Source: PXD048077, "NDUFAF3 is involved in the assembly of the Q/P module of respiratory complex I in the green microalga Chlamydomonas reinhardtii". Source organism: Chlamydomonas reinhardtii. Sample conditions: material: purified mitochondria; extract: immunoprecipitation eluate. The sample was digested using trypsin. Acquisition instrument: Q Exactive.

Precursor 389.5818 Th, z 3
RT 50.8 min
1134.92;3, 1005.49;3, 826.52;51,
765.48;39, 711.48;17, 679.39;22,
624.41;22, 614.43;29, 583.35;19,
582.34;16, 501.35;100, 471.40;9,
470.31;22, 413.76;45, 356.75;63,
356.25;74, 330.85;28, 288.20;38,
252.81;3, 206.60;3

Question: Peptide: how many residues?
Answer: The peptide is 11 residues long.

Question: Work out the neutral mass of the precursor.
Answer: 1165.724 Da, obtained as 3 × (m/z − 1.00728).

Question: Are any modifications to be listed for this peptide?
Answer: Modifications to report: none.

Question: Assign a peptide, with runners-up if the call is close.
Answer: GGIIDPLKVVR
Match confidence: very high
Close rivals: none

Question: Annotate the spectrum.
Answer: [(501.35, "y4"), (614.43, "y5"), (711.48, "y6"), (356.25, "y6 2+"), (826.52, "y7"), (413.76, "y7 2+"), (470.31, "y8 2+")]

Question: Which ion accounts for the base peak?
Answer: At m/z 501.35 the ion is y4, which denotes the last 4 residues (KVVR), charge 1+.

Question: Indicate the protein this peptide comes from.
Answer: Mitochondrial chaperonin 60 (cpn60C, I2FKQ9), residues 521 to 531.

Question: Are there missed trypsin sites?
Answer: Yes: after K8 (1 in all).